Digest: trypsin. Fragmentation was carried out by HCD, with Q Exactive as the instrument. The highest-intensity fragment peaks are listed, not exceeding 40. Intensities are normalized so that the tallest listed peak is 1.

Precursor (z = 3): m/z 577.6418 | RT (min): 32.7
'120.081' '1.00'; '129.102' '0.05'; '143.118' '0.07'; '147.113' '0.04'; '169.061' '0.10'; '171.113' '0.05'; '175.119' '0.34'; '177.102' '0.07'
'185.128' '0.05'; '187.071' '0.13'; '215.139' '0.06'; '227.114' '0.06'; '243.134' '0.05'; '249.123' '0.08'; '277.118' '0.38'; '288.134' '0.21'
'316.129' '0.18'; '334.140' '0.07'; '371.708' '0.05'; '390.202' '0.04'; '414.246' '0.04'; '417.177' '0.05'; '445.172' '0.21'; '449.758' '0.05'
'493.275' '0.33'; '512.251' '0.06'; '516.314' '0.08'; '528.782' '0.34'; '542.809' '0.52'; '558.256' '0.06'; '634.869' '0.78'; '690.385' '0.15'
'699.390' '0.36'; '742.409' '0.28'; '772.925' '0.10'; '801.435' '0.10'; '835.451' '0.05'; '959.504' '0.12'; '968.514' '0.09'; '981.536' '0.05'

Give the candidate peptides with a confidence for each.
* EGFELAVSRPEVIER: 0.99

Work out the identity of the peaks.
immonium F (120.081), internal-AV-CO (143.118), b2-H2O (169.061), internal-AV (171.113), y1 (175.119), internal-LA (185.128), b2 (187.071), internal-EL-CO (215.139), internal-EL (243.134), internal-FE-CO (249.123), internal-FE (277.118), b3-H2O (316.129), b3 (334.140), y6(2+) (371.708), internal-FEL (390.202), internal-AVSR (414.246), b4-H2O (445.172), y7(2+) (449.758), y8(2+) (493.275), y4 (516.314), y9(2+) (542.809), b5-H2O (558.256), y11(2+) (634.869), y12-H2O(2+) (690.385), y12(2+) (699.390), y6 (742.409), y13(2+) (772.925), y14(2+) (801.435), y8-NH3 (968.514)